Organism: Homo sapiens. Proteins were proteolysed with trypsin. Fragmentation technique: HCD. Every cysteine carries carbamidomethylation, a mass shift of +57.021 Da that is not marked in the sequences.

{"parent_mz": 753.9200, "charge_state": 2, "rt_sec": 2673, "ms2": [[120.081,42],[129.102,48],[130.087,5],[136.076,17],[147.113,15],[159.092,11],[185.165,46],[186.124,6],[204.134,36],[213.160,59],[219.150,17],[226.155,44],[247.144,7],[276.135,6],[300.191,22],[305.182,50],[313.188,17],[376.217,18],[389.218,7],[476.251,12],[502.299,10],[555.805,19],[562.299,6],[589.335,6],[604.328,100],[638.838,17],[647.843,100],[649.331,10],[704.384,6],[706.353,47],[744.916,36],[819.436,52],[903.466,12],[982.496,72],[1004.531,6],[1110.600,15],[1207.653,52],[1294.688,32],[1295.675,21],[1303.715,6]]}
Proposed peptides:
1) VLSPKYLGSWATGK 99%
Mass error: +0.8 ppm
Bonds covered: 13 of 13
Protein: ADP-ribosylation factor-binding protein GGA2 (GGA2, Q9UJY4)
Observed mass: 1505.825 Da
Assigned peaks: 604.328 y(11)^2, 647.843 y(12)^2, 982.496 y(9), 213.160 b(2), 819.436 y(8), 1207.653 y(11), 305.182 y(3), 129.102 y(1)-H2O, 706.353 y(7), 185.165 a(2), 226.155 int(PK), 744.916 p-H2O^2, 204.134 y(2), 1294.688 y(12), 300.191 b(3), 555.805 y(10)^2, 376.217 y(4), 313.188 int(SPK), 136.076 immonium Y, 638.838 y(12)-H2O^2, 147.113 y(1), 1110.600 y(10), 476.251 int(SPKY), 159.092 immonium W, 649.331 y(6), 502.299 int(PKYL), 389.218 int(PKY), 186.124 y(2)-H2O, 1303.715 b(12), 562.299 y(5), 704.384 y(13)^2, 130.087 y(1)-NH3